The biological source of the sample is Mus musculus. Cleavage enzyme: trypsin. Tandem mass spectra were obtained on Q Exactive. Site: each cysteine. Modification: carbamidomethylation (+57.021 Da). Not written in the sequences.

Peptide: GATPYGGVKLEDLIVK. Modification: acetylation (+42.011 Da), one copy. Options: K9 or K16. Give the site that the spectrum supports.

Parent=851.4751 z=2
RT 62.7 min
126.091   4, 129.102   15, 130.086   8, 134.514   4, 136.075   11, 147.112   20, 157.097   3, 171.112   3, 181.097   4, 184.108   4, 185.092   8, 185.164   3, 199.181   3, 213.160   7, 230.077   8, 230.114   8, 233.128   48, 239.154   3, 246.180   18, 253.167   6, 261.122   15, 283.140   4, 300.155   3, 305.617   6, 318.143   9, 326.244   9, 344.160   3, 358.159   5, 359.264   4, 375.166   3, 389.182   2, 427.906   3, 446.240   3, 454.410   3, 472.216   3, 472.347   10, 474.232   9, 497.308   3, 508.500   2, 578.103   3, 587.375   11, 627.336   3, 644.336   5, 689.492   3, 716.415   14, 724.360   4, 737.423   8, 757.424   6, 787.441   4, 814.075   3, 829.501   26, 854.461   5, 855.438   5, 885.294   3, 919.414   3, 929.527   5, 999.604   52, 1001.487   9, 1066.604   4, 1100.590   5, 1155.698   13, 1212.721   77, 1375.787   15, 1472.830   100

GATPYGGVK(ac)LEDLIVK, with K9 as the site. On the basis of y1 at 147.112, y2 at 246.180 and y7 at 829.501, the site that fits is K9, not K16.

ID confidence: confident
Assigned peaks: imm. K(ac)-NH3 = 126.09 | y1-H2O = 129.10 | y1-NH3 = 130.09 | imm. Y = 136.08 | y1 = 147.11 | GV internal = 157.10 | IV-CO internal = 185.16 | IV internal = 213.16 | b3 = 230.11 | PY-CO internal = 233.13 | y2 = 246.18 | PY internal = 261.12 | PYG internal = 318.14 | LIV internal = 326.24 | LED internal = 358.16 | y3 = 359.26 | PYGG internal = 375.17 | b5-H2O = 472.22 | y4 = 472.35 | PYGGV internal = 474.23 | y5 = 587.38 | PYGGVK(ac) internal = 644.34 | y6 = 716.42 | y14++ = 787.44 | y7 = 829.50 | b9-H2O = 855.44 | y8 = 999.60 | y10 = 1155.70 | y11 = 1212.72 | y12 = 1375.79 | y13 = 1472.83